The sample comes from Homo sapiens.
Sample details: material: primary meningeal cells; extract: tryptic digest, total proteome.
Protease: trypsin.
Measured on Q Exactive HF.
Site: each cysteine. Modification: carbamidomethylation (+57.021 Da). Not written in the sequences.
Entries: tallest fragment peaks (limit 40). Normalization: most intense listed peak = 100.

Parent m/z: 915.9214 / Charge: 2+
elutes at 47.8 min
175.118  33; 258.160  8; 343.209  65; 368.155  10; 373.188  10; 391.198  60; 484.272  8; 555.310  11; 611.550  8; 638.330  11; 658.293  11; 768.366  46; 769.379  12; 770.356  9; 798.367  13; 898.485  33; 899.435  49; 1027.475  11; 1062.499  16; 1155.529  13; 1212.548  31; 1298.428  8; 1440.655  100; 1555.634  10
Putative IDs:
- KFDPMGQQTCSAHPAR, near certain, 99%
PTMs: only the fixed ones; Elemental formula: C76H119N25O24S2; Calculated monoisotopic mass: 1829.8301 Da; Bond coverage: 8 of 15; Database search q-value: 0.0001; Order not fixed by the main ion series: K1-D3, P4-M5, Q8-T9, S11-H13, P14-A15
Peak labels: y1 +R (175.12), y3 +PA (343.21), y6 +SAH (638.33), y7 +C (798.37), y9 +QT (1027.48), y10 +Q (1155.53), y11 +G (1212.55), y13 +PM (1440.66), b3 +KFD (391.20), b2-H2O (258.16), b3-H2O (373.19), b6-H2O (658.29)